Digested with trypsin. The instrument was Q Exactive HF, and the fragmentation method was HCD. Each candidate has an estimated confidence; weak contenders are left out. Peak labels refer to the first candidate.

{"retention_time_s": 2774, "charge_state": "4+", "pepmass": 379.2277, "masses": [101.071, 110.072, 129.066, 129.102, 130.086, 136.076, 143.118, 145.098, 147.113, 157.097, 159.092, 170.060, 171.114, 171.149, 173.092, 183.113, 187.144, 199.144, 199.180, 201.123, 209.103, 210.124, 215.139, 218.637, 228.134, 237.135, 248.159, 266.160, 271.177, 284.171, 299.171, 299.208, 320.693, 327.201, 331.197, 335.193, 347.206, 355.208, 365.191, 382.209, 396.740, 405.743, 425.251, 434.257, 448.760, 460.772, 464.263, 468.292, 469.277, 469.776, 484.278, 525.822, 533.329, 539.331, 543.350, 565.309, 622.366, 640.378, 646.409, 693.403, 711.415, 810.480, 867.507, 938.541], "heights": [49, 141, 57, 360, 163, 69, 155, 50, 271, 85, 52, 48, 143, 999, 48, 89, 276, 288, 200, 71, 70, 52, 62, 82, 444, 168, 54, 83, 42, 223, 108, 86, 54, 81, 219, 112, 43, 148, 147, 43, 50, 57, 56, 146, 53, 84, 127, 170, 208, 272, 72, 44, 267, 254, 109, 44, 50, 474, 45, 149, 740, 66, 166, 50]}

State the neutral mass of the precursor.
1512.882 Da; that is (m/z − 1.00728) times 4.

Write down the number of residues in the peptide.
It contains 13 residues.

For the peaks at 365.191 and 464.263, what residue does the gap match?
Spacing 99.072 -> valine (V), residue mass 99.068.

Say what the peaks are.
y1-H2O 129.102, y1 147.113, y8(2+) 469.277, b2 237.135, y1-NH3 130.086, b3 365.191, y4 434.257, imm(H) 110.072, b4 464.263, y3 335.193, b8(2+) 484.278, imm(Y) 136.076, y2 248.159, b7(2+) 448.760, y3-H2O(2+) 159.092, imm(Q) 101.071, y9(2+) 525.822

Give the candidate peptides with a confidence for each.
VHQVLYRALVSTK 99%
Likely co-fragmented peptide: VVAGVATALAHK/3 at m/z 379.56, with b2 199.144, y2 284.171, b4 327.201, y3 355.208, y4 468.292, y5 539.331, y6 640.378, y7 711.415, y8 810.480, y9 867.507, y10 938.541